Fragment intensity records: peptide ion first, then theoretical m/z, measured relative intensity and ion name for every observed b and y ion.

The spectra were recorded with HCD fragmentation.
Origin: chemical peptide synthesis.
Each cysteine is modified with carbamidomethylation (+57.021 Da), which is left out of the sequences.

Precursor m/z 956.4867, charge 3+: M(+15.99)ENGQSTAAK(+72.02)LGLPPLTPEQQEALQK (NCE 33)
147.113	11 <y1>
275.171	6 <y2>
277.085	4 <b2>
388.255	4 <y3>
391.128	4 <b3>
448.150	4 <b4>
459.293	7 <y4>
535.777	9 <y9 2+>
553.743	6 <b10 2+>
576.208	7 <b5>
588.335	5 <y5>
638.796	4 <b12 2+>
691.370	7 <y12 2+>
739.896	100 <y13 2+>
835.325	8 <b8>
906.362	12 <b9>
973.495	3 <y8>
1070.548	44 <y9>
1106.478	8 <b10>
1171.595	14 <y10>
1276.584	7 <b12>
1284.679	4 <y11>
1381.732	21 <y12>
1478.785	60 <y13>

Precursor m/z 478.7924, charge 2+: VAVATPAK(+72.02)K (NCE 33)
147.113	6 <y1>
171.113	85 <b2>
258.163	7 <y4 2+>
270.181	17 <b3>
308.687	5 <y5 2+>
341.218	5 <b4>
344.205	1 <y6 2+>
347.229	28 <y2>
418.266	10 <y3>
442.266	2 <b5>
515.319	100 <y4>
539.319	1 <b6>
616.366	35 <y5>
687.404	49 <y6>
786.472	34 <y7>
857.509	20 <y8>

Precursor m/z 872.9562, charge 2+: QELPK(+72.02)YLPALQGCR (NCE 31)
175.119	29 <y1>
258.108	100 <b2>
371.193	73 <b3>
392.171	5 <y3>
457.747	5 <y8 2+>
468.245	13 <b4>
520.230	4 <y4>
613.345	2 <b10 2+>
633.314	2 <y5>
668.361	5 <b5>
704.351	3 <y6>
744.406	1 <y12 2+>
831.425	9 <b6>
944.509	2 <b7>
1225.683	1 <b10>
1277.667	1 <y10>
1570.793	1 <b13>